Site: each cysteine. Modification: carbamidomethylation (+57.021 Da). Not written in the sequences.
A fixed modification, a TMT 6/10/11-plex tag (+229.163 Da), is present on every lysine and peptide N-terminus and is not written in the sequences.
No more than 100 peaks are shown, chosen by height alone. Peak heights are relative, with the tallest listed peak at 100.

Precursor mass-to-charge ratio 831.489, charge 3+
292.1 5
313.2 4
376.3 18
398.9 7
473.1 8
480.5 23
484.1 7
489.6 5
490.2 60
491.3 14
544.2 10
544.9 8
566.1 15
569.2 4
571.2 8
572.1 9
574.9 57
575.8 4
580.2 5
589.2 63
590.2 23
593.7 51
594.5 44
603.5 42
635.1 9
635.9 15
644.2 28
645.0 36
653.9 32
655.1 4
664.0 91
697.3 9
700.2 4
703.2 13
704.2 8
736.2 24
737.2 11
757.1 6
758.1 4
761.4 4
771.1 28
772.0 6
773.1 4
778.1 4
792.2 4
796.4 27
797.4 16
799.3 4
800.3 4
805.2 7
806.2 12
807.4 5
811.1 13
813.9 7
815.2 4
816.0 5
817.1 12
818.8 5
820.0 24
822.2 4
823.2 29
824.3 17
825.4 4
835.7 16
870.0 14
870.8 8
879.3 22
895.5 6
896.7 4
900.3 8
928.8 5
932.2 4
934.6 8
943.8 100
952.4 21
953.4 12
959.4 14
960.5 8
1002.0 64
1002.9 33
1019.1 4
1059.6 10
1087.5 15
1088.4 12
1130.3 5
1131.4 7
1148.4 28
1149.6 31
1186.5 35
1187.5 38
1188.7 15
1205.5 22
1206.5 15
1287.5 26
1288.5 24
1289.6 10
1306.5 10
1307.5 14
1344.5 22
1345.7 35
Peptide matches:
  LLLQVYQVTGPVESFVNK 99%
Modified residues: only the fixed ones
Molecular formula: C111[13C]8H192N24[15N]2O31
Monoisotopic mass: 2491.4456 Da
Share of listed intensity explained: 53%
Bonds covered: 14 of 17
Protein match: CUB and Sushi multiple domains 2 (Csmd2, V9GX34)
Protein positions: 3455-3472
Observed mass: 2491.445 Da
Residues the ladder does not order: L1-L2, P11-V12, N17-K18
Ions assigned: 490.2 y2, 589.2 y3, 736.2 y4, 823.2 y5, 952.4 y6, 1148.4 y8, 574.9 y8²⁺, 1205.5 y9, 603.5 y9²⁺, 1306.5 y10, 653.9 y10²⁺, 703.2 y11²⁺, 1019.1 y16²⁺, 569.2 b3, 697.3 b4, 796.4 b5, 959.4 b6, 1087.5 b7, 1186.5 b8, 1287.5 b9, 644.2 b9²⁺, 1344.5 b10, 771.1 b12²⁺, 879.3 b14²⁺, 1002.0 b16²⁺, 473.1 y2-NH3, 571.2 y3-H2O, 572.1 y3-NH3, 805.2 y5-H2O, 806.2 y5-NH3, 1131.4 y8-NH3, 635.1 b9-H2O²⁺, 870.0 b14-H2O²⁺, 491.3 y2 13C, 590.2 y3 13C, 737.2 y4 13C, 797.4 b5 13C, 807.4 y5-NH3 13C, 824.3 y5 13C, 953.4 y6 13C, 960.5 b6 13C, 1088.4 b7 13C, 1206.5 y9 13C, 1288.5 b9 13C

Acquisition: The sample was taken from Mus musculus. The proteins underwent trypsin digestion. MS2 fragmentation method: CID. Low-resolution MS/MS; allow 0.5 m/z on fragment masses.